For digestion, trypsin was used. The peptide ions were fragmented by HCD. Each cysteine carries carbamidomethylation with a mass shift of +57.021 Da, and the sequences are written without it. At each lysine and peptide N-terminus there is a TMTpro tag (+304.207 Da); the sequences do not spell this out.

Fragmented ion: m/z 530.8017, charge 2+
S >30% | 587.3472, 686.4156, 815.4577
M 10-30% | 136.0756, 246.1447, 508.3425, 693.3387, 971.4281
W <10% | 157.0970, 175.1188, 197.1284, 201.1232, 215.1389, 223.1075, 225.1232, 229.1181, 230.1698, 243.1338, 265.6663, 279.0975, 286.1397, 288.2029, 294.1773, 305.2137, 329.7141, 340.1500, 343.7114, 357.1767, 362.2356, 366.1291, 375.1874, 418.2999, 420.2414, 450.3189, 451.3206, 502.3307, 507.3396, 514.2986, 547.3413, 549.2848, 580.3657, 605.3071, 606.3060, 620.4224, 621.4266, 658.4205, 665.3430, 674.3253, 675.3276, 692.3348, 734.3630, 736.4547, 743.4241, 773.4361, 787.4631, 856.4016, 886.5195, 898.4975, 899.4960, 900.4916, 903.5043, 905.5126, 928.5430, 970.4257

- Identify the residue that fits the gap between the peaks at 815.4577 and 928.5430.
  Gap: 113.0853 | Match: leucine or isoleucine (L/I) | Residue mass: 113.0841

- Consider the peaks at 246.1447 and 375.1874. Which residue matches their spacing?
  The spacing of 129.0427 matches glutamate (E), whose residue mass is 129.0426.

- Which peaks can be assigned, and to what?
  157.0970 (int(GV)), 215.1389 (int(EL-CO)), 225.1232 (int(EL-H2O)), 229.1181 (y2-NH3), 243.1338 (int(EL)), 246.1447 (y2), 286.1397 (int(GVE)), 305.2137 (whole tag), 357.1767 (y3-H2O), 362.2356 (b1), 375.1874 (y3), 502.3307 (a3), 587.3472 (b4), 658.4205 (a5), 686.4156 (b5), 787.4631 (a6), 815.4577 (b6), 928.5430 (b7)

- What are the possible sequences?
  GPAGVELN
Reliability: 0.98
Other candidates: none close

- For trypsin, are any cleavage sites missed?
  None.